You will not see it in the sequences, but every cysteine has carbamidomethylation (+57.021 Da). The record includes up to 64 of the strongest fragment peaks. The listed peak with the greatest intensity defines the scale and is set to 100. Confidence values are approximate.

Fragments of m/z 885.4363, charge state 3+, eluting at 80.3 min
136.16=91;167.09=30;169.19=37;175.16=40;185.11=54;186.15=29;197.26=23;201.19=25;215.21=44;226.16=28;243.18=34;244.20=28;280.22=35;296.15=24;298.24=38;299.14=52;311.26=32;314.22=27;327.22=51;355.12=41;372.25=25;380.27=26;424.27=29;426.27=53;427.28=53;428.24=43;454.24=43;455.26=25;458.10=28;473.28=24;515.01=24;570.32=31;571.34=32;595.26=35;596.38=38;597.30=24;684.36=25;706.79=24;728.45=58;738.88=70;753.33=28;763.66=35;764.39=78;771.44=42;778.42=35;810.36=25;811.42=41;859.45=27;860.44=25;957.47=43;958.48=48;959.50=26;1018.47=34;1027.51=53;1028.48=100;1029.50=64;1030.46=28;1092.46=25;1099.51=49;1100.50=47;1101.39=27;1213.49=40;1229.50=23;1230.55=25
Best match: NPVLM[+15.9949]LSPGPGVPSEAGCM[+15.9949]PELLTR, high
Mods: oxidation on M5 and oxidation on M19
Formula: C113H188N30O37S3
Precursor error: -1.6 ppm
Matched intensity: 18%
Cleavages seen: 10 of 24
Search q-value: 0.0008
Measured neutral mass: 2653.287 Da
Stretches of unproven order: N1-V3, P8-V12, P13-A16, C18-M19, P20-T24
Annotated peaks:
136.16=91 none;167.09=30 none;169.19=37 none;175.16=40 y1;185.11=54 none;186.15=29 none;197.26=23 none;201.19=25 none;215.21=44 none;226.16=28 none;243.18=34 none;244.20=28 none;280.22=35 none;296.15=24 none;298.24=38 none;299.14=52 none;311.26=32 b3;314.22=27 none;327.22=51 none;355.12=41 none;372.25=25 y3-NH3;380.27=26 none;424.27=29 b4;426.27=53 none;427.28=53 none;428.24=43 none;454.24=43 none;455.26=25 none;458.10=28 none;473.28=24 none;515.01=24 none;570.32=31 none;571.34=32 b5;595.26=35 none;596.38=38 none;597.30=24 none;684.36=25 b6;706.79=24 none;728.45=58 y6;738.88=70 y13^2+;753.33=28 b7-H2O;763.66=35 none;764.39=78 none;771.44=42 b7;778.42=35 none;810.36=25 b17^2+;811.42=41 none;859.45=27 none;860.44=25 none;957.47=43 none;958.48=48 none;959.50=26 none;1018.47=34 none;1027.51=53 none;1028.48=100 none;1029.50=64 none;1030.46=28 none;1092.46=25 y9;1099.51=49 none;1100.50=47 none;1101.39=27 none;1213.49=40 none;1229.50=23 none;1230.55=25 none

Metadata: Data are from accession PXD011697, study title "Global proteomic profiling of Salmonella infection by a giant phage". organism=Salmonella phage SPN3US. Experimental condition: material: cells; medium: M9CA medium with glucose. Protease used: trypsin. Measurements were performed with Orbitrap Fusion Lumos as the instrument. MS2 resolution: low (0.5 m/z tolerance).